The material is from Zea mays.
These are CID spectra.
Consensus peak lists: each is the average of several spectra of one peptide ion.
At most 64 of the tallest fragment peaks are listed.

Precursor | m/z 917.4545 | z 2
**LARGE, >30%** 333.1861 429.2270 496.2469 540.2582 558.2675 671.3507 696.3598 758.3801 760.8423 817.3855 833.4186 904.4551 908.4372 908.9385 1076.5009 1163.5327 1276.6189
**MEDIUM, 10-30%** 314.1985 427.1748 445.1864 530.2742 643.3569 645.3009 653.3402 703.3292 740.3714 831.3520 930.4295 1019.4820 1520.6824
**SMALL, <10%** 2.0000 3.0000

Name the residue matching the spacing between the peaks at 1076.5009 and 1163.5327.
Here the gap is 87.0318, a match for serine (S) with its residue mass of 87.0320.

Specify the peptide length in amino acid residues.
16 residues.

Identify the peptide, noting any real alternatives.
SILDELSGDAHSLYWK
Confidence: secure

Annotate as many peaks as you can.
314.1985 -> b3; 333.1861 -> y2; 429.2270 -> b4; 445.1864 -> internal DELS; 496.2469 -> y3; 530.2742 -> a5; 540.2582 -> b5-H2O; 558.2675 -> b5; 643.3569 -> a6; 653.3402 -> b6-H2O; 671.3507 -> b6; 696.3598 -> y5; 703.3292 -> y12²⁺; 740.3714 -> b7-H2O; 758.3801 -> b7; 760.8423 -> y13²⁺; 817.3855 -> y14²⁺; 833.4186 -> y6; 904.4551 -> y7; 908.4372 -> prec-H2O²⁺; 908.9385 -> prec-NH3²⁺; 930.4295 -> b9; 1019.4820 -> y8; 1076.5009 -> y9; 1163.5327 -> y10; 1276.6189 -> y11; 1520.6824 -> y13

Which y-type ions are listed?
y2, y3, y5, y6, y7, y8, y9, y10, y11, y12, y13 and y14.

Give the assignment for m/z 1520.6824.
The ion observed at m/z 1520.6824 is y13. It represents the last 13 residues (DELSGDAHSLYWK), charge 1+.